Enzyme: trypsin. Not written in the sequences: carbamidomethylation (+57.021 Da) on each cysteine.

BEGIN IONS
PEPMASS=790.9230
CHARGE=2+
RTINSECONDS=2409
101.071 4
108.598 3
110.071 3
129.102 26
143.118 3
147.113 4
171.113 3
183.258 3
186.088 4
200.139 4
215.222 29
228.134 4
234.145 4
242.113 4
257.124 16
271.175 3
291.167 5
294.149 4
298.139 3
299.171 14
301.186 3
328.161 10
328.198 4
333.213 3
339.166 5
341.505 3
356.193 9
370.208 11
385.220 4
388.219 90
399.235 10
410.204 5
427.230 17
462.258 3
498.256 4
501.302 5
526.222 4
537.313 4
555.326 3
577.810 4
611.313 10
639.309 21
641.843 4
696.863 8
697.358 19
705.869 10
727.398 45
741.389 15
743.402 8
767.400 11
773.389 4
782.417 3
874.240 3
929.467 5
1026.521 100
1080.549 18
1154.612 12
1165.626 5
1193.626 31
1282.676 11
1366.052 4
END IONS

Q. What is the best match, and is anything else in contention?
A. VAQGAKPGEGGQLPGSK
Assignment confidence: almost certain, 99%

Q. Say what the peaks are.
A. imm Q 101.071; y1-H2O 129.102; a2 143.118; y1 147.113; b2 171.113; internal-QG 186.088; internal-AK 200.139; y2 234.145; internal-PGS 242.113; internal-AQG 257.124; a3 271.175; y3 291.167; b3 299.171; internal-AQGA 328.161; a4 328.198; b4-NH3 339.166; b4 356.193; y4-H2O 370.208; internal-QGAK 385.220; y4 388.219; a5 399.235; b5-NH3 410.204; b5 427.230; y5 501.302; internal-PGEGGQ 526.222; b6-H2O 537.313; b6 555.326; y12++ 577.810; y14++ 641.843; y15-H2O++ 696.863; y15-NH3++ 697.358; y15++ 705.869; y16++ 741.389; y8 743.402; precursor-NH3++ 782.417; y10 929.467; y11 1026.521; b12 1080.549; y12 1154.612; a13 1165.626; b13 1193.626; y14 1282.676

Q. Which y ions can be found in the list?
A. y1, y2, y3, y4, y5, y8, y10, y11, y12, y14, y15 and y16.

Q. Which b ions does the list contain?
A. b2, b3, b4, b5, b6, b12 and b13.